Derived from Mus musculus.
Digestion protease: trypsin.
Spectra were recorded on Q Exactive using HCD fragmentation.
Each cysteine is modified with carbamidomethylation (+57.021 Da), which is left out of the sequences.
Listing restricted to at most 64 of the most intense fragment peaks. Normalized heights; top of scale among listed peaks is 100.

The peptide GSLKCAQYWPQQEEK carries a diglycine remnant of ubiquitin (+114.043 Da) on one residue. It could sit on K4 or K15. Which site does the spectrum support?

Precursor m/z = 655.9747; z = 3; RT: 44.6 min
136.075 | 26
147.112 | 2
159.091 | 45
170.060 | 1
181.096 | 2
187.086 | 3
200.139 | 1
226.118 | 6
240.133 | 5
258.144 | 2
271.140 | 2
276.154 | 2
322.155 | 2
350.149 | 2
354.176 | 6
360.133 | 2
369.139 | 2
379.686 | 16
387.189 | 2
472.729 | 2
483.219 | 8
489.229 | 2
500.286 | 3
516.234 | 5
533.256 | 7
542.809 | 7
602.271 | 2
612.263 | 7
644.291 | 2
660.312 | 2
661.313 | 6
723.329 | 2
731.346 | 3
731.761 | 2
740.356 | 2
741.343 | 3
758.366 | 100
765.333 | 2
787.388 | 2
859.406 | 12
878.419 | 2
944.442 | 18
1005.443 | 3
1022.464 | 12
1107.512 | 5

K4 bears the modification, and the peptide is GSLK[GG]CAQYWPQQEEK. What is seen for y6^2 at 379.686, y6 at 758.366 and y7 at 944.442 fits K4 and does not fit K15.

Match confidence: almost certain
Fragment ions: 147.112 y1 | 276.154 y2 | 533.256 y4 | 661.313 y5 | 758.366 y6 | 379.686 y6^2 | 944.442 y7 | 472.729 y7^2 | 1107.512 y8 | 258.144 b3 | 500.286 b4 | 660.312 b5 | 731.346 b6 | 859.406 b7 | 1022.464 b8 | 387.189 y3-H2O | 516.234 y4-NH3 | 644.291 y5-NH3 | 322.155 y5-H2O^2 | 740.356 y6-H2O | 741.343 y6-NH3 | 240.133 b3-H2O | 1005.443 b8-NH3 | 226.118 internal PQ | 350.149 internal YW | 354.176 internal PQQ | 360.133 internal CAQ | 483.219 internal PQQE | 602.271 internal K[GG]CAQ | 612.263 internal PQQEE | 136.075 Imm-Y | 159.091 Imm-W